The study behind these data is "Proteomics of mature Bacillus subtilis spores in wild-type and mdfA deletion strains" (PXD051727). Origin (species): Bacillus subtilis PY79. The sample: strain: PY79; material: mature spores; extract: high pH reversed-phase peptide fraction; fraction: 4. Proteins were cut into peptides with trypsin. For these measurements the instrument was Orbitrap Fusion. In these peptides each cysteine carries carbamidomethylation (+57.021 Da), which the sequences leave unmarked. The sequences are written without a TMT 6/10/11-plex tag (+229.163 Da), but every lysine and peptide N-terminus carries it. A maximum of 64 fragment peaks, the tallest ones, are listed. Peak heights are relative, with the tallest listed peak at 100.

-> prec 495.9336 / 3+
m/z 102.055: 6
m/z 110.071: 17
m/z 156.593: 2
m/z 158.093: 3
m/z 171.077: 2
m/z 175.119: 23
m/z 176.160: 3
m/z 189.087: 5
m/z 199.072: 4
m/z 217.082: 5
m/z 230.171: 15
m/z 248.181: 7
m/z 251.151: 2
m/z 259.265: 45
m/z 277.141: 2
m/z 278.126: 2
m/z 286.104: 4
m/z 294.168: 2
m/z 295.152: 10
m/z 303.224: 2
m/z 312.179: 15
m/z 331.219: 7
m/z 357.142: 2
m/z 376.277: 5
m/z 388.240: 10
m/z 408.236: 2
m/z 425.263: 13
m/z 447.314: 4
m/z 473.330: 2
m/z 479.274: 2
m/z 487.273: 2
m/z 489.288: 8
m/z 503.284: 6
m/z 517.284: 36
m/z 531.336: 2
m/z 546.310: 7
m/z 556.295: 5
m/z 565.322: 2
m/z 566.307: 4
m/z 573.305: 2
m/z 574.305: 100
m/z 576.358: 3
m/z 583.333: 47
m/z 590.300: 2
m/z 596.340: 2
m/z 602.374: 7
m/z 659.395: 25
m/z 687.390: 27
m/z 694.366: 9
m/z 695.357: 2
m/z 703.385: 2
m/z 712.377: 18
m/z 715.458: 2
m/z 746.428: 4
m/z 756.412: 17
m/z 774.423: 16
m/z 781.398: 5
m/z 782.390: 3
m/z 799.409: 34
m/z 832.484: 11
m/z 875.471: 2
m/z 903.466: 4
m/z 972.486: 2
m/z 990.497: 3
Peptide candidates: {"TGEGLSESAIHR": 0.99}
Elemental formula: C59[13C]4H105N18[15N]O22
Theoretical neutral mass: 1484.7786 Da
Precursor mass error: +0.2 ppm
Share of listed intensity explained: 80%
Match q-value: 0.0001
Identified fragments: 574.305 b4; 583.333 y5; 517.284 b3; 799.409 y7; 687.390 b5; 659.395 a5; 175.119 y1; 712.377 y6; 110.071 immonium H; 756.412 b6-H2O; 774.423 b6; 230.171 whole tag; 312.179 y2; 425.263 y3; 388.240 b2; 295.152 y2-NH3; 694.366 y6-H2O; 489.288 a3; 546.310 a4; 331.219 b1; 102.055 immonium E; 189.087 int. SE-CO; 217.082 int. SE; 781.398 y7-H2O; 556.295 b4-H2O; 566.307 y5-NH3; 903.466 b7; 746.428 a6; 199.072 int. SE-H2O; 158.093 y1-NH3; 990.497 b8; 875.471 a7; 408.236 y3-NH3; 972.486 b8-H2O; 303.224 a1; 294.168 y2-H2O; 251.151 int. IH; 479.274 y4-NH3; 565.322 y5-H2O; 156.593 y2++